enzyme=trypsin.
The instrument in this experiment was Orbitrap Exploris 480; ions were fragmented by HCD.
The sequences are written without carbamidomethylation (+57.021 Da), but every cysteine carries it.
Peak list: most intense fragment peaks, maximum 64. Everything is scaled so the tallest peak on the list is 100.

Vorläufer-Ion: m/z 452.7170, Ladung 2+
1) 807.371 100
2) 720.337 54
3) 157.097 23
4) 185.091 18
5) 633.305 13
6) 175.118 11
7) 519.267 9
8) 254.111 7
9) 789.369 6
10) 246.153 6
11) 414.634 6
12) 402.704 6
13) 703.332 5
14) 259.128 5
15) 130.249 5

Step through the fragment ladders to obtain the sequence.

The precursor ion (m/z 452.7170, charge 2+) has a neutral mass of 903.419 Da.

With water plus a proton (19.018) as the starting point, the y ladder from the C-terminus reads:
y1 175.118: +156.100 = R
y2 246.153: +71.035 = A
y4 519.267: +273.114 = possibly C(+57.02) + L/I, or S + W
y5 633.305: +114.038 = N
y6 720.337: +87.032 = S
y7 807.371: +87.034 = S
MH+ minus the last y ion: 97.06 = P

From these steps alone: PSSN(273.114 Da)AR.

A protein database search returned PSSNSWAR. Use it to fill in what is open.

273.114 Da is SW, whose residues add up to 273.111.
The peptide's calculated mass is 903.420 Da.

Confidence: confident
Fragment assignments:
mz,ion
175.118,y1
246.153,y2
519.267,y4
633.305,y5
720.337,y6
807.371,y7
185.091,b2
789.369,y7-H2O
254.111,b3-H2O
157.097,a2